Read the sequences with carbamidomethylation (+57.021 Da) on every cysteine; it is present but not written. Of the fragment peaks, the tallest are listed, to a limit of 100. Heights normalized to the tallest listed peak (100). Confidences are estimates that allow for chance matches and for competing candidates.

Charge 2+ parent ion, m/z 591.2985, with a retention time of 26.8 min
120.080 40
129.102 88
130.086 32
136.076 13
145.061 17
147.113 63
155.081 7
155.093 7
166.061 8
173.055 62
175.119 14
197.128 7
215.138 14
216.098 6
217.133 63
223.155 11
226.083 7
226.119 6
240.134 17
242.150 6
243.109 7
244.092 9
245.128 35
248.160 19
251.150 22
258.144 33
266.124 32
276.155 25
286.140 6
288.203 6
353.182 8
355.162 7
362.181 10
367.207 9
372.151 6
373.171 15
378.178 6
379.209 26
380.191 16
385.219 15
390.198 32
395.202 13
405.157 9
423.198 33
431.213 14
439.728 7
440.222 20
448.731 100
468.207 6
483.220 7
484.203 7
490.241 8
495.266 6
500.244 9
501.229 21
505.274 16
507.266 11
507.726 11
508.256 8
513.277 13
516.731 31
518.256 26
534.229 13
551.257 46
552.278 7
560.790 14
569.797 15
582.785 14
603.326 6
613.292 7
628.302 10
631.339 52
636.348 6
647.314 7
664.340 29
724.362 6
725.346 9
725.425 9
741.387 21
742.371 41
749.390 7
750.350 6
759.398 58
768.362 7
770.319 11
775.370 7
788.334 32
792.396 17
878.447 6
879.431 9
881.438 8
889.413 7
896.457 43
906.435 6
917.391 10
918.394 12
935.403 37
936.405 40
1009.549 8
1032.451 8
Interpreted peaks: {"147.11": "y1", "276.16": "y2", "390.20": "y3", "518.26": "y4", "631.34": "y5", "759.40": "y6", "896.46": "y7", "448.73": "y7++", "1009.55": "y8", "505.27": "y8++", "173.06": "b1", "286.14": "b2", "423.20": "b3", "551.26": "b4", "664.34": "b5", "792.40": "b6", "906.44": "b7", "129.10": "y1-H2O", "130.09": "y1-NH3", "373.17": "y3-NH3", "500.24": "y4-H2O", "501.23": "y4-NH3", "741.39": "y6-H2O", "742.37": "y6-NH3", "878.45": "y7-H2O", "879.43": "y7-NH3", "439.73": "y7-H2O++", "440.22": "y7-NH3++", "534.23": "b4-NH3", "647.31": "b5-NH3", "775.37": "b6-NH3", "889.41": "b7-NH3", "145.06": "a1", "258.14": "a2", "395.20": "a3", "636.35": "a5", "582.79": "prec-NH3++", "216.10": "internal NE-CO", "223.16": "internal LH-CO", "226.08": "internal NE-H2O", "242.15": "internal QL", "243.11": "internal QN", "244.09": "internal NE", "251.15": "internal LH", "266.12": "internal HQ", "372.15": "internal QNE", "379.21": "internal LHQ", "507.27": "internal HQLQ"}
Sequence: [+43.0058]-ELHQLQNEK [99%]
Formula: C49H80N16O18
Monoisotopic mass: 1180.5837 Da
Mass error: -1.0 ppm

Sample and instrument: The sample was taken from Homo sapiens. Experimental condition: clinical group: histologically normal; time: fetal; material: testis; extract: basic reversed-phase peptide fractionation; method: basic reversed-phase fractionation, LTQ Orbitrap Elite; fraction: 07. The digest was prepared with trypsin. MS2 fragmentation method: HCD.